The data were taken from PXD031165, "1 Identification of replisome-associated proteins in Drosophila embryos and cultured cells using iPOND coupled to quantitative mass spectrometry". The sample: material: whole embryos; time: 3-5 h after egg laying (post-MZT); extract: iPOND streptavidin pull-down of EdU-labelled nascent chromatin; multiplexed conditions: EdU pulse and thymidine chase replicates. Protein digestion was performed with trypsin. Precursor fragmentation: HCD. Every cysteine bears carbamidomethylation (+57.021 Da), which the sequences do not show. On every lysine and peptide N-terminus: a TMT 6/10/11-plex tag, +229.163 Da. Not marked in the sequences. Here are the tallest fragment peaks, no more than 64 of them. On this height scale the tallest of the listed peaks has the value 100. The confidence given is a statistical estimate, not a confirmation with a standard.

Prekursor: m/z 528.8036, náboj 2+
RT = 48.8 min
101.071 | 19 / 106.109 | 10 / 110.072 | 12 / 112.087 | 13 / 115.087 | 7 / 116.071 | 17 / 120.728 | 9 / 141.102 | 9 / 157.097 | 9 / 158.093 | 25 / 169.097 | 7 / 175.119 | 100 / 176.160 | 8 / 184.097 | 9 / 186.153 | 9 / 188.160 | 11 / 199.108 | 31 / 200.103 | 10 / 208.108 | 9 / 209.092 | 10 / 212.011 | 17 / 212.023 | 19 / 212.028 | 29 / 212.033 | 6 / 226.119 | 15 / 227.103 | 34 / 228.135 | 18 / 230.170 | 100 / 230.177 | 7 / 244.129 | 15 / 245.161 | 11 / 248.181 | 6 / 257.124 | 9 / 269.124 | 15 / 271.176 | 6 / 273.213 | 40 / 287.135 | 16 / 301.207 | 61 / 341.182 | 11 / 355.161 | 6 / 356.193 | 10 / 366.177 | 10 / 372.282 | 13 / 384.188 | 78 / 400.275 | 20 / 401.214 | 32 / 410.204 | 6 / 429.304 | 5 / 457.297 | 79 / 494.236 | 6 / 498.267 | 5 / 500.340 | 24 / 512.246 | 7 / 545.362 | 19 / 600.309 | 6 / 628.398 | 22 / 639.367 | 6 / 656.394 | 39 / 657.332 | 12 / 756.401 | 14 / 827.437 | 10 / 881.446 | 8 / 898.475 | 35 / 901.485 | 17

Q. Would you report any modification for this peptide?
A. No.

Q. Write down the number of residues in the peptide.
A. It contains 8 residues.

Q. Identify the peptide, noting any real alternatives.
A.
- AVGAQPER, 99%

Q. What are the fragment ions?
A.
m/z 175.119: y1 +R
m/z 401.214: y3 +PE
m/z 600.309: y5 +AQ
m/z 657.332: y6 +G
m/z 756.401: y7 +V
m/z 301.207: b1 +A
m/z 400.275: b2 +V
m/z 457.297: b3 +G
m/z 656.394: b5 +AQ
m/z 158.093: y1-17
m/z 287.135: y2-17
m/z 384.188: y3-17
m/z 512.246: y4-17
m/z 639.367: b5-17
m/z 273.213: a1
m/z 372.282: a2
m/z 429.304: a3
m/z 628.398: a5
m/z 157.097: int VG
m/z 199.108: int PE-28
m/z 200.103: int AQ
m/z 209.092: int PE-18
m/z 226.119: int QP
m/z 227.103: int PE
m/z 228.135: int VGA
m/z 257.124: int GAQ
m/z 355.161: int QPE
m/z 356.193: int VGAQ
m/z 101.071: imm Q
m/z 112.087: imm R-17
m/z 230.170: whole tag

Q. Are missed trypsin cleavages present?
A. Missed cleavages: none.

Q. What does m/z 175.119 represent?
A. For m/z 175.119, the assignment is y1: the last residue (R), charge 1+.

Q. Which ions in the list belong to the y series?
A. y1, y3, y5, y6 and y7.